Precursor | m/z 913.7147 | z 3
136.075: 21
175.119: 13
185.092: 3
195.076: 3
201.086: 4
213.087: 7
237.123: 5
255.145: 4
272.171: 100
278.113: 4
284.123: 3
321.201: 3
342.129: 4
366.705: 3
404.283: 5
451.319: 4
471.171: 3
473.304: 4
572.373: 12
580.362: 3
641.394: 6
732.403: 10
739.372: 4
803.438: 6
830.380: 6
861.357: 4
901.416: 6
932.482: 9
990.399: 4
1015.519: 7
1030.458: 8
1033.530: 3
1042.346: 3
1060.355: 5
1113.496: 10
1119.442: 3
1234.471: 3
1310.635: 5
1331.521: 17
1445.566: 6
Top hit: [+304.2071]-VS[+79.9663]VC[+57.0215]AETYNPDEEEEDTDPR (prob. 99%)
Elemental formula: C103[13C]7H169N26[15N]2O49PS | Error: -0.2 ppm | Cleavages seen: 12 of 19 | Protein match: cAMP-dependent protein kinase type II-alpha regulatory subunit (PRKAR2A, P13861) | Residues: 98-117 | Species: Homo sapiens
Fragment annotation: y2 272.171, imm(Y) 136.075, y11 1331.521, y1 175.119, b3-H3PO4 572.373, b4-H3PO4 732.403, b7-H2O 1113.496, b6-H3PO4 932.482, b6 1030.458, internal-PD 213.087, b5 901.416, b4 830.380, y12 1445.566, b5-H3PO4 803.438, b9-H3PO4 1310.635, b1 404.283, b2-H3PO4 473.304, internal-AE 201.086, y7 861.357, y2-NH3 255.145, internal-PDE 342.129, y8 990.399, internal-YN 278.113, y9 1119.442, internal-PD-CO 185.092, b7-H3PO4 1033.530, y10 1234.471, internal-PDEE 471.171

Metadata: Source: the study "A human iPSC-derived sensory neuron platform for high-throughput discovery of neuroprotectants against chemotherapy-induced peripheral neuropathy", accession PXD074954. Sample: Homo sapiens. The study builds a human iPSC-derived sensory neuron model of paclitaxel-induced axon degeneration and screens kinase inhibitors for neuroprotection, identifying STE20 kinases (MAP4K4, MINK1, TNIK) as targets. This dataset holds the 24 high-pH reversed-phase fractions of one TMTpro 18plex phosphoproteome multiplex, in which the compared conditions are mixed within each run. Sample conditions: run type: fraction series; extract: Fe-NTA phosphopeptide enrichment; fraction: 17. Protease used: trypsin. Instrument and fragmentation method: Orbitrap Ascend, HCD.